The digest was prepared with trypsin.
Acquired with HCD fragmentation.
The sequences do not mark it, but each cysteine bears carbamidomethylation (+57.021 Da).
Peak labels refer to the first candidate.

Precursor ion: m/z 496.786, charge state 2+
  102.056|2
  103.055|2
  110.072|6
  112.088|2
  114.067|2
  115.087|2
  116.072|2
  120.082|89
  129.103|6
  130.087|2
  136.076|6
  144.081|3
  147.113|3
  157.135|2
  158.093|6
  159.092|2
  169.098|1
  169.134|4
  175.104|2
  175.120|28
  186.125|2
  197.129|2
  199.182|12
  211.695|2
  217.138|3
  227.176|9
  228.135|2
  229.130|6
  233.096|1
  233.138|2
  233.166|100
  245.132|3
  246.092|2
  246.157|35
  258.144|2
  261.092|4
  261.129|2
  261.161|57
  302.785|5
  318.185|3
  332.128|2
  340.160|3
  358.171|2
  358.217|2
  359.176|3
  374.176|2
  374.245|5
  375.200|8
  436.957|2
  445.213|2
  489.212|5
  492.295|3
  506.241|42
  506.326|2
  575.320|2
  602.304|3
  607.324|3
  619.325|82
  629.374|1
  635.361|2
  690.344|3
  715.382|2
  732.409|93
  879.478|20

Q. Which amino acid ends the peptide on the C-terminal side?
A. Residue: arginine (R).

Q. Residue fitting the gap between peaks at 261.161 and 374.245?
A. The step is 113.084; leucine or isoleucine (L/I) has residue mass 113.084 and matches it.

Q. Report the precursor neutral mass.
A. That works out to 991.557 Da: (m/z − 1.00728) × 2.

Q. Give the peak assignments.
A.
mz,ion
175.12,y1
246.16,y2
375.20,y3
506.24,y4
619.33,y5
732.41,y6
879.48,y7
261.16,b2
374.25,b3
158.09,y1-NH3
229.13,y2-NH3
358.17,y3-NH3
489.21,y4-NH3
602.30,y5-NH3
715.38,y6-NH3
233.17,a2
199.18,int IL-CO
217.14,int LM-CO
227.18,int IL
233.10,int ME-CO
245.13,int LM
261.09,int ME
332.13,int MEA
358.22,int ILM
374.18,int LME
445.21,int LMEA
102.06,imm. E
112.09,imm. R-NH3
120.08,imm. F

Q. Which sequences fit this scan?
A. LFILMEAR (99%)